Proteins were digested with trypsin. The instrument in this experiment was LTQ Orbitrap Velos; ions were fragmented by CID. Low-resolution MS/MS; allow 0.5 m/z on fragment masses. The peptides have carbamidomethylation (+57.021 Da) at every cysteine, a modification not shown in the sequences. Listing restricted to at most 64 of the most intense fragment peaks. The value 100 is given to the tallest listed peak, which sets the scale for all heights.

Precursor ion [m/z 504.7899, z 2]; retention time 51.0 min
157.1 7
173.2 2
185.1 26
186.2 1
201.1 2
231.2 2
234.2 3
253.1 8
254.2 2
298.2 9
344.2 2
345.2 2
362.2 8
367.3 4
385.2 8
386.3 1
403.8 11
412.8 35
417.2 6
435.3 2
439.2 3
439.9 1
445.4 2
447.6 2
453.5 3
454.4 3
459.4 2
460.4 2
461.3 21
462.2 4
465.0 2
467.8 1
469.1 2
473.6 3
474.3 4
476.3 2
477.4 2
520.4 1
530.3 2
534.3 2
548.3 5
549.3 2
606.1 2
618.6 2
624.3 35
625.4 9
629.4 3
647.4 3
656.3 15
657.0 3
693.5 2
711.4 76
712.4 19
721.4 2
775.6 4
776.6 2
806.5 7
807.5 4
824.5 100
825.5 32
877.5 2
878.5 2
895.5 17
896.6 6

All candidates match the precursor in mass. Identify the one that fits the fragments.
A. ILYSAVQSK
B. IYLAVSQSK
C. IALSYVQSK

C fits best.

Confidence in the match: confident
Ions assigned: 157.1 -> a2+ | 185.1 -> b2+ | 234.2 -> y2+ | 298.2 -> b3+ | 345.2 -> y3-NH3+ | 362.2 -> y3+ | 367.3 -> b4-H2O+ | 385.2 -> b4+ | 386.3 -> b4+ iso1 | 403.8 -> y7-H2O++ | 412.8 -> y7++ | 461.3 -> y4+ | 462.2 -> y4+ iso1 | 530.3 -> b5-H2O+ | 548.3 -> b5+ | 549.3 -> b5+ iso1 | 624.3 -> y5+ | 625.4 -> y5+ iso1 | 629.4 -> b6-H2O+ | 647.4 -> b6+ | 711.4 -> y6+ | 712.4 -> y6+ iso1 | 775.6 -> b7+ | 776.6 -> b7+ iso1 | 806.5 -> y7-H2O+ | 824.5 -> y7+ | 825.5 -> y7+ iso1 | 877.5 -> y8-H2O+ | 895.5 -> y8+ | 896.6 -> y8+ iso1